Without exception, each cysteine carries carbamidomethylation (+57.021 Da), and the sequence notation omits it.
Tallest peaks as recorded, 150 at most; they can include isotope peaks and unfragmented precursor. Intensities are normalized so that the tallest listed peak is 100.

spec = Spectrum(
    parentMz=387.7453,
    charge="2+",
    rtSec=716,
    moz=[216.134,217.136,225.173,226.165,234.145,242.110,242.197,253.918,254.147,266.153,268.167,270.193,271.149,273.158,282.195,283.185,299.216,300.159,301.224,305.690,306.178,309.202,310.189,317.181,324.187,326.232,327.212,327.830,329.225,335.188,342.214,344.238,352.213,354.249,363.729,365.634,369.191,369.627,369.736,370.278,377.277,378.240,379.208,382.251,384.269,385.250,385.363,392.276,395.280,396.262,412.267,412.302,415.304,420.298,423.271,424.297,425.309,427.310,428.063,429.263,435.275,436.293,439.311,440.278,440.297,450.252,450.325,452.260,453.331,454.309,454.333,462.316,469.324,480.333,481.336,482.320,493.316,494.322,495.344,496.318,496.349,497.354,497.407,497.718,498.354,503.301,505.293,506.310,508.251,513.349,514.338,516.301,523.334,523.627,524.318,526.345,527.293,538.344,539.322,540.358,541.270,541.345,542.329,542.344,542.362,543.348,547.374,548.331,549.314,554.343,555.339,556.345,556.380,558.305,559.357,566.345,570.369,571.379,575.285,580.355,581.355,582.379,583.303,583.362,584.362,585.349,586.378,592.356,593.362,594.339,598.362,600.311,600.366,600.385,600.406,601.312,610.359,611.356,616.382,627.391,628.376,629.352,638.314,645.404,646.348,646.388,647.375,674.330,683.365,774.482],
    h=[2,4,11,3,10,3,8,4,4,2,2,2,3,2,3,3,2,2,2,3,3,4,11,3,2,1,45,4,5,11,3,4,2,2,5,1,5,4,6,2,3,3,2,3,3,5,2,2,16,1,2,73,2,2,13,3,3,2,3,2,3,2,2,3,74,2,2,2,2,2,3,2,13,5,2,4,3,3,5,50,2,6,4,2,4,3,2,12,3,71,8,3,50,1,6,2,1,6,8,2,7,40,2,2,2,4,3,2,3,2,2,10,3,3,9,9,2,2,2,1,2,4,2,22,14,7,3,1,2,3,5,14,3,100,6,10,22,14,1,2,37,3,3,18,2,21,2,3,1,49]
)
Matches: {"RLGITSK": "95%"}
Mods: none | Elemental formula: C33H63N11O10 | Monoisotopic mass: 773.4759 Da | Bonds covered: 5 of 6 | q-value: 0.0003 | Protein match: Multimodular transpeptidase-transglycosylase PbpX (pbpX, A0A0H3C6C5) | Location: 442-448 | Protein's organism: Caulobacter vibrioides | Neutral mass: 773.476 Da
Fragment matches:
* 216.134 = y2-H2O
* 234.145 = y2
* 242.197 = a2
* 270.193 = b2
* 299.216 = a3
* 305.690 = b6-H2O(2+)
* 306.178 = b6-NH3(2+)
* 309.202 = b3-H2O
* 310.189 = b3-NH3
* 317.181 = y3-H2O
* 327.212 = b3
* 335.188 = y3
* 412.302 = a4
* 423.271 = b4-NH3
* 440.297 = b4
* 505.293 = y5
* 513.349 = a5
* 523.334 = b5-H2O
* 524.318 = b5-NH3
* 541.345 = b5
* 542.344 = b5+i
* 600.366 = y6-H2O
* 600.385 = a6
* 610.359 = b6-H2O
* 611.356 = b6-H2O+i
* 628.376 = b6
* 774.482 = p

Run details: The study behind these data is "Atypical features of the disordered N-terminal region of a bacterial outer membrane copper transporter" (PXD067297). Taxon: Caulobacter vibrioides NA1000. Periplasmic/OM extraction with Zwittergent, FASP digestion with trypsin or trypsin/Glu-C, nanoElute C18 column, timsTOF Pro PASEF, Mascot search. Sample conditions: strain: NA1000; medium: PYE. The peptides come from proteins digested with trypsin. For these measurements the instrument was timsTOF Pro.